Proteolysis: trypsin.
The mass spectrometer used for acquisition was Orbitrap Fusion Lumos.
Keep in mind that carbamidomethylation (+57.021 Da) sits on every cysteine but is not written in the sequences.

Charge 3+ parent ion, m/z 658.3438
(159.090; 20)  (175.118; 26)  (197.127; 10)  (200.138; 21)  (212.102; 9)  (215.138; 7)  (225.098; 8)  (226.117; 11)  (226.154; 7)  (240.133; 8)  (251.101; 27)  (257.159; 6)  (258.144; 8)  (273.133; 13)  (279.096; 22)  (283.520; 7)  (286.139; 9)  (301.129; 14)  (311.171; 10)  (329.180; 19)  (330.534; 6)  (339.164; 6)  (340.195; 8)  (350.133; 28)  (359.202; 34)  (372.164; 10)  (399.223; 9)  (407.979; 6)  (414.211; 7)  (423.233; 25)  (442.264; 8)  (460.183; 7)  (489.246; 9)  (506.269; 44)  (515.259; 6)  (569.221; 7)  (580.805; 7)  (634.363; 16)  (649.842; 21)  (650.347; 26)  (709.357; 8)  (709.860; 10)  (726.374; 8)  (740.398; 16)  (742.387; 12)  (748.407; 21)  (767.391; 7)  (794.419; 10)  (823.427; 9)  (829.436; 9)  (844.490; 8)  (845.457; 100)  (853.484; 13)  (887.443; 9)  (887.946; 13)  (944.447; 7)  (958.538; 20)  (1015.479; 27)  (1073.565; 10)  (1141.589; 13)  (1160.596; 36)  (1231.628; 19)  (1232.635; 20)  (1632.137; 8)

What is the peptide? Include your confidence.
AKEINWASDIPNKFPSR
P(correct): 99%

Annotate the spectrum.
y1+ = 175.118; y3+ = 359.202; y4+ = 506.269; y5+ = 634.363; y6+ = 748.407; y7+ = 845.457; y7++ = 423.233; y8+ = 958.538; y9+ = 1073.565; y10+ = 1160.596; y10++ = 580.805; y11+ = 1231.628; y12++ = 709.357; y15++ = 887.443; b2+ = 200.138; b3+ = 329.180; b4+ = 442.264; b6+ = 742.387; b9+ = 1015.479; y4-NH3+ = 489.246; b3-H2O+ = 311.171; internal PN = 212.102; internal KE-H2O = 240.133; internal KE = 258.144; internal NW-CO = 273.133; internal NW = 301.129; internal PNK = 340.195; internal NWA = 372.164; internal INW = 414.211; internal WASD = 460.183; immonium W = 159.090; y12++ M+1 = 709.860; y15++ M+1 = 887.946; y11+ M+1 = 1232.635

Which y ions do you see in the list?
y1, y3, y4, y5, y6, y7, y8, y9, y10, y11, y12 and y15.

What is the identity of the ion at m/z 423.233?
Identity of m/z 423.233: y7++ - the last 7 residues (PNKFPSR), charge 2+.

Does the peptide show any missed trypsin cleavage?
2 in total, after K2 and K13.